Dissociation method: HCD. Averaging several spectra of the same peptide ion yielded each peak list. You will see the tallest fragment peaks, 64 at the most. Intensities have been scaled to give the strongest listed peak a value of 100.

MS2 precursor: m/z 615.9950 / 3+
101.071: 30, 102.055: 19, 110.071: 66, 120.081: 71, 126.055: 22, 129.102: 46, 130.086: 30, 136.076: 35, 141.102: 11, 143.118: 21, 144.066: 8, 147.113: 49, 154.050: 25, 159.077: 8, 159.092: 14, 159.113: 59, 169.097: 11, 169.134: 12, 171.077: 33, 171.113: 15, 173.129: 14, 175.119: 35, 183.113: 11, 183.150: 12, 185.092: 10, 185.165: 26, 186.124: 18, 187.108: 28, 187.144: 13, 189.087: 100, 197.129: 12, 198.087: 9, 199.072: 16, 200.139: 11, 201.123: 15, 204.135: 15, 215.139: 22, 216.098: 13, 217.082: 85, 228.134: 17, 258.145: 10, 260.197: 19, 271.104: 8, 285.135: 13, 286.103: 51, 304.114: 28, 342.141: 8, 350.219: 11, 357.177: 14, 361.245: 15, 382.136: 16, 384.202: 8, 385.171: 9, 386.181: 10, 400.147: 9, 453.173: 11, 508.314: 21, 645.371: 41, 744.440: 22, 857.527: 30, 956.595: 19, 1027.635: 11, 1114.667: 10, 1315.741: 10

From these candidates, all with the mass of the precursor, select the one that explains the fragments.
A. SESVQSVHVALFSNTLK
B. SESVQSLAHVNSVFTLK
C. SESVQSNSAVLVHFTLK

C. Ion matches (b and y): 6 for A, 7 for B and 13 for C.

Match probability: 99%
Fragment matches: 147.113 -> y1 | 260.197 -> y2 | 361.245 -> y3 | 508.314 -> y4 | 645.371 -> y5 | 744.440 -> y6 | 857.527 -> y7 | 956.595 -> y8 | 1027.635 -> y9 | 1114.667 -> y10 | 1315.741 -> y12 | 217.082 -> b2 | 304.114 -> b3 | 129.102 -> y1-H2O | 130.086 -> y1-NH3 | 199.072 -> b2-H2O | 286.103 -> b3-H2O | 385.171 -> b4-H2O | 189.087 -> a2 | 143.118 -> internal-AV-CO | 159.077 -> internal-SA | 159.113 -> internal-SV-CO | 169.097 -> internal-SV-H2O | 171.113 -> internal-AV | 187.108 -> internal-SV | 187.144 -> internal-TL-CO | 197.129 -> internal-TL-H2O | 198.087 -> internal-QS-H2O | 200.139 -> internal-VQ-CO | 215.139 -> internal-TL | 216.098 -> internal-QS | 228.134 -> internal-VQ | 258.145 -> internal-SAV | 285.135 -> internal-HF | 350.219 -> internal-LVH | 384.202 -> internal-VHF | 386.181 -> internal-HFT | 101.071 -> Imm-Q | 102.055 -> Imm-E | 110.071 -> Imm-H | 120.081 -> Imm-F